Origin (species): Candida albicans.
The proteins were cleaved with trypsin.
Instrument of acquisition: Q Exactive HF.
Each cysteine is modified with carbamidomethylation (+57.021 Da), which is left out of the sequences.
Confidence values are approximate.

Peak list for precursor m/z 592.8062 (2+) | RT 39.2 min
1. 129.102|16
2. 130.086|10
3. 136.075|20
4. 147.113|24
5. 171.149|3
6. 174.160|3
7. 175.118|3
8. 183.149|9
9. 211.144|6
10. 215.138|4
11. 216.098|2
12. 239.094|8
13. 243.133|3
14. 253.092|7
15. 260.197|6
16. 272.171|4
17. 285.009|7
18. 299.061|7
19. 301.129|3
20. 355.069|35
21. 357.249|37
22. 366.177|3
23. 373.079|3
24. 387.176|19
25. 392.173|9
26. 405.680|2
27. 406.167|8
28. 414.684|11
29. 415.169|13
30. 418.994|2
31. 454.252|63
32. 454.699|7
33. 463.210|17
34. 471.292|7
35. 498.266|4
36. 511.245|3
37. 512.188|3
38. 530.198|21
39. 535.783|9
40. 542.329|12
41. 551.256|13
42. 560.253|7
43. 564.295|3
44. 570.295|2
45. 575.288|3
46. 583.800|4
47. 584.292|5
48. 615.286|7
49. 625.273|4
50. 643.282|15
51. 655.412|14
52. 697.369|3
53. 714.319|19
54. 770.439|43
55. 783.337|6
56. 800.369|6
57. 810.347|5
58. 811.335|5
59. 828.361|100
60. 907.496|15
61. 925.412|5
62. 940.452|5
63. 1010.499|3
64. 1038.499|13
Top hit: GGYHDIANPLK
Est. probability: 0.99
Elemental formula: C53H81N15O16
Calculated mass: 1183.5986 Da
Cleavages seen: 10 of 10
Protein match: Crh-like protein CRH11 (CRH11, Q5AFA2)
Protein's organism: Candida albicans
Measured neutral mass: 1183.598 Da
Order not fixed by the main ion series: none
Peaks accounted for:
  828.361 b8
  454.252 y8 2+
  770.439 y7
  357.249 y3
  147.113 y1
  530.198 b5
  136.075 imm. Y
  714.319 b7
  387.176 a4
  463.210 b9 2+
  129.102 y1-H2O
  907.496 y8
  643.282 b6
  655.412 y6
  1038.499 b10
  415.169 b4
  542.329 y5
  414.684 b8 2+
  130.086 y1-NH3
  535.783 y9 2+
  183.149 internal PL-CO
  406.167 b8-NH3 2+
  253.092 internal HD
  454.699 b9-NH3 2+
  615.286 a6
  471.292 y4
  211.144 internal PL
  800.369 a8
  260.197 y2
  584.292 precursor-NH3 2+
  925.412 b9
  810.347 b8-H2O
  811.335 b8-NH3
  583.800 precursor-H2O 2+
  625.273 b6-H2O
  1010.499 a10
  512.188 b5-H2O
  564.295 y10 2+
  301.129 internal YH
  366.177 internal HDI
  405.680 b8-H2O 2+